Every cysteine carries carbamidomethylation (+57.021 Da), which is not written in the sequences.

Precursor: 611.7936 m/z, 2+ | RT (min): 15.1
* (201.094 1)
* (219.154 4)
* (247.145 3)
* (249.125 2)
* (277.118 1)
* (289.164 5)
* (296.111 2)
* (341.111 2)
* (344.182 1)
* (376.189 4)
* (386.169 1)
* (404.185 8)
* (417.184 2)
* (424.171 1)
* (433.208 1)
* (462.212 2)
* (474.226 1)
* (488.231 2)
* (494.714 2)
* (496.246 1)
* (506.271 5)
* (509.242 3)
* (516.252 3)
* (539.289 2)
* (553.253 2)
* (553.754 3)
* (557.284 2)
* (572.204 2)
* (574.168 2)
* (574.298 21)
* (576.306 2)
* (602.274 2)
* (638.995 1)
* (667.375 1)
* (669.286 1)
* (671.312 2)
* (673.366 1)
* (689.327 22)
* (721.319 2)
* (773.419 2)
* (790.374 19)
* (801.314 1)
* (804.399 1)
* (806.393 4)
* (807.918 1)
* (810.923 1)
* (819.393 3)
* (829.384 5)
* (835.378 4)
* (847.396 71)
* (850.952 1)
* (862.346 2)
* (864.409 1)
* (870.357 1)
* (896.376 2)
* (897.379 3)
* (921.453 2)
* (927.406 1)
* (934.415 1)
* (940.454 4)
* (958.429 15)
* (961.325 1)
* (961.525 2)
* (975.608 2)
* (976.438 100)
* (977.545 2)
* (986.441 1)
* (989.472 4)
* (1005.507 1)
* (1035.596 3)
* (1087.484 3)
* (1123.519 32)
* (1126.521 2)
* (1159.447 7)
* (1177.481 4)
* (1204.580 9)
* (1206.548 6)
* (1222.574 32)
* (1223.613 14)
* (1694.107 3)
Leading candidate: VFEGTDGIDNR
Confidence in the match: 99%
Monoisotopic mass: 1221.5626 Da | Precursor error: +8.2 ppm | Bonds covered: 7 of 10 | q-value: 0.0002 | Observed mass: 1221.573 Da | Cleavage: one end was not made by the enzyme
Fragment assignments: y2 = 289.164, y5 = 574.298, y6 = 689.327, y7 = 790.374, y8 = 847.396, y9 = 976.438, b2 = 247.145, b3 = 376.189, b4 = 433.208, b8 = 819.393, b9 = 934.415, y6-H2O = 671.312, y8-H2O = 829.384, y9-H2O = 958.429, y10-H2O²⁺ = 553.253, b5-H2O = 516.252, prec = 1222.574, internal-FE-CO = 249.125, internal-FE = 277.118

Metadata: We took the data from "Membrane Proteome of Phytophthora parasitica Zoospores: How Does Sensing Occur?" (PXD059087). The sample comes from Phytophthora nicotianae. Proteolysis was carried out with trypsin. The measurements were made on timsTOF Pro.